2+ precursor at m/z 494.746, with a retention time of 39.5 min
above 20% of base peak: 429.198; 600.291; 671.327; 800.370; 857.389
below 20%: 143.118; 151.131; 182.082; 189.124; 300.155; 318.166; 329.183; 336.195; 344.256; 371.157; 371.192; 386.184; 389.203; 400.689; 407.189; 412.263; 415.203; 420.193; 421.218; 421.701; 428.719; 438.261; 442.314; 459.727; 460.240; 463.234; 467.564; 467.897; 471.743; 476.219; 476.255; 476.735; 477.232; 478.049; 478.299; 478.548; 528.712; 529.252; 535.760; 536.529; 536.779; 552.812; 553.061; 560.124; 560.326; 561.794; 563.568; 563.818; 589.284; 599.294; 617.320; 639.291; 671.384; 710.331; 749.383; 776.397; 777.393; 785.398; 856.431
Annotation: {"y2": 189.12, "y3": 318.17, "y4": 389.20, "y5": 460.24, "y6": 589.28, "b4": 529.25, "b5": 600.29, "b6": 671.33, "b7": 800.37, "b7(2+)": 400.69, "b8": 857.39, "b8(2+)": 429.20, "y3-H2O": 300.16, "y4-H2O": 371.19, "b8-H2O(2+)": 420.19}
Sequence: GRWEAAEGL (secure)
Elemental formula: C43H65N13O14 | Calculated monoisotopic mass: 987.4774 Da | Explained intensity: 54% | Cleavages seen: 6 of 8 | Source protein: Coatomer subunit epsilon (COPE, O14579) | Location: 230-238 | Observed mass: 987.477 Da | Residues the ladder does not order: G1-W3

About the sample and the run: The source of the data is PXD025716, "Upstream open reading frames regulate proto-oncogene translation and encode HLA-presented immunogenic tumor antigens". The sample was prepared from Homo sapiens. Conditions of this sample: material: CD34-enriched hematopoietic progenitor cells from mobilized blood; clinical group: benign (no hematological malignancy); extract: HLA class I peptides (W6/32 immunoaffinity); method: nano-LC-MS/MS, Orbitrap Fusion Lumos, CID, positive. The peptides were analyzed without enzymatic digestion. Fragmentation was done with CID.